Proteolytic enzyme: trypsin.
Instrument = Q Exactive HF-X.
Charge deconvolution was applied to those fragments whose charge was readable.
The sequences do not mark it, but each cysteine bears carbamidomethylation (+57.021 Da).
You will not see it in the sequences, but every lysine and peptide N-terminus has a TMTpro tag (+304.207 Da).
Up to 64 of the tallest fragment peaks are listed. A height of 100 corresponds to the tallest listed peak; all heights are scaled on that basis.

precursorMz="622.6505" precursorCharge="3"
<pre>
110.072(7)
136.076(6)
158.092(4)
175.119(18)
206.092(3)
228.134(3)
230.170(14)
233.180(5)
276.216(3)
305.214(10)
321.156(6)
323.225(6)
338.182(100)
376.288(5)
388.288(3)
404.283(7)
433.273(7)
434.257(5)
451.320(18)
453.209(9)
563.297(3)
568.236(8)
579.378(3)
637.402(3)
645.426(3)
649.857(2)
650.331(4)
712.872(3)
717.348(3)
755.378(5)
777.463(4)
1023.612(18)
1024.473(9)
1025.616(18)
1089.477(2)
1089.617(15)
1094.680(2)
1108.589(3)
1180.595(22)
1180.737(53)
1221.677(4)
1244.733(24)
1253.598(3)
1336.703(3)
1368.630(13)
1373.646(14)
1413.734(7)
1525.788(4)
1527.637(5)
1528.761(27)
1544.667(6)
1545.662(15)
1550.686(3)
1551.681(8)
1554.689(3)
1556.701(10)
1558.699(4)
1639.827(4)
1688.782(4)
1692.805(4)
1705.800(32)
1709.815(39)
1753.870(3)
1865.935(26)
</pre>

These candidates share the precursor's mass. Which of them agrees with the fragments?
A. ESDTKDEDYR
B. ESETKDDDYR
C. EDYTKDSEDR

B. Compare the matched b and y ions: 6 for A, 9 for B and 2 for C.

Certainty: very high, 99%
Peak labels:
- 136.08: immonium Y
- 158.09: y1-NH3
- 175.12: y1
- 305.21: tag ion
- 321.16: y2-NH3
- 338.18: y2
- 434.26: b1
- 453.21: y3
- 568.24: y4
- 649.86: b6++
- 650.33: b3
- 1413.73: b7
- 1528.76: b8
- 1865.94: precursor